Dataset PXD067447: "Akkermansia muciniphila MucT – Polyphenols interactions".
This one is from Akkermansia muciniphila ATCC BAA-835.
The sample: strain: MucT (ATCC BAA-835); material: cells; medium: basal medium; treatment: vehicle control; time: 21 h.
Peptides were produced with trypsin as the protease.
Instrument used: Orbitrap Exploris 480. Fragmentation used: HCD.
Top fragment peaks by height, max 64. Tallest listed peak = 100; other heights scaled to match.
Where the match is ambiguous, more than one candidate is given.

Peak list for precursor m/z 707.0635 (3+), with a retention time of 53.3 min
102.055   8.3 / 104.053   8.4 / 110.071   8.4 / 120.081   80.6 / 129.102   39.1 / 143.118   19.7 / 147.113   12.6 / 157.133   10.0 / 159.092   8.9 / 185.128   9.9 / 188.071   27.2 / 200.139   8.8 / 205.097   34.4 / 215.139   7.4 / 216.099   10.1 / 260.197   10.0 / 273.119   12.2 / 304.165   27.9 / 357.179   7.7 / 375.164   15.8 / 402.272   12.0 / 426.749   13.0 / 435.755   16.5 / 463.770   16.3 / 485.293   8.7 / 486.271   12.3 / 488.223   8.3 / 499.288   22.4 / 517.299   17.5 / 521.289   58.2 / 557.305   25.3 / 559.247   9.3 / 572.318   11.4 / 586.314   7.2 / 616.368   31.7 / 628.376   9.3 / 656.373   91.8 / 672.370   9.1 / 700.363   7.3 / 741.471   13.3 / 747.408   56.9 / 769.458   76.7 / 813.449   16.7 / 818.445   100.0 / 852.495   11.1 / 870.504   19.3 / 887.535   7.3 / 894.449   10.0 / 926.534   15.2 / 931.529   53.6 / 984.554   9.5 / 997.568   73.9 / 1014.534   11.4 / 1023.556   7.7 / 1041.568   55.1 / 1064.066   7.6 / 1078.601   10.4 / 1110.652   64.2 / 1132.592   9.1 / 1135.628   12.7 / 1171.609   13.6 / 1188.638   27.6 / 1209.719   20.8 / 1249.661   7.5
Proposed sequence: RITDAVITNGFLAMVDAAIK (confidence 0.90)
Modifications: none | Elemental formula: C94H159N25O28S | Monoisotopic mass: 2118.1507 Da | Precursor mass error: +8.5 ppm | Explained intensity: 67%
Assigned peaks:
102.055   8.3 (n/a) / 104.053   8.4 (imm. M) / 110.071   8.4 (n/a) / 120.081   80.6 (imm. F) / 129.102   39.1 (y1-18) / 143.118   19.7 (n/a) / 147.113   12.6 (y1) / 157.133   10.0 (internal-LA-28) / 159.092   8.9 (n/a) / 185.128   9.9 (internal-LA) / 188.071   27.2 (n/a) / 200.139   8.8 (n/a) / 205.097   34.4 (n/a) / 215.139   7.4 (internal-IT) / 216.099   10.1 (internal-TN) / 260.197   10.0 (y2) / 273.119   12.2 (internal-TNG) / 304.165   27.9 (n/a) / 357.179   7.7 (internal-VDAA) / 375.164   15.8 (n/a) / 402.272   12.0 (y4) / 426.749   13.0 (b8-18^2+) / 435.755   16.5 (b8^2+) / 463.770   16.3 (n/a) / 485.293   8.7 (n/a) / 486.271   12.3 (b4) / 488.223   8.3 (n/a) / 499.288   22.4 (y5-18) / 517.299   17.5 (y5) / 521.289   58.2 (b10^2+) / 557.305   25.3 (b5) / 559.247   9.3 (n/a) / 572.318   11.4 (n/a) / 586.314   7.2 (b11-17^2+) / 616.368   31.7 (y6) / 628.376   9.3 (a6) / 656.373   91.8 (b6) / 672.370   9.1 (n/a) / 700.363   7.3 (n/a) / 741.471   13.3 (n/a) / 747.408   56.9 (y7) / 769.458   76.7 (b7) / 813.449   16.7 (n/a) / 818.445   100.0 (y8) / 852.495   11.1 (b8-18) / 870.504   19.3 (b8) / 887.535   7.3 (n/a) / 894.449   10.0 (n/a) / 926.534   15.2 (n/a) / 931.529   53.6 (y9) / 984.554   9.5 (b9) / 997.568   73.9 (n/a) / 1014.534   11.4 (n/a) / 1023.556   7.7 (b10-18) / 1041.568   55.1 (b10) / 1064.066   7.6 (n/a) / 1078.601   10.4 (y10) / 1110.652   64.2 (n/a) / 1132.592   9.1 (n/a) / 1135.628   12.7 (y11) / 1171.609   13.6 (b11-17) / 1188.638   27.6 (b11) / 1209.719   20.8 (n/a) / 1249.661   7.5 (y12)
Probably mixed in: KQSIGGELLALVW [z=2] - 205.097 [y1]; 304.165 [y2]; 700.363 [b7]; 813.449 [b8]; 926.534 [b9]; 997.568 [b10]; 1110.652 [b11]; 1209.719 [b12]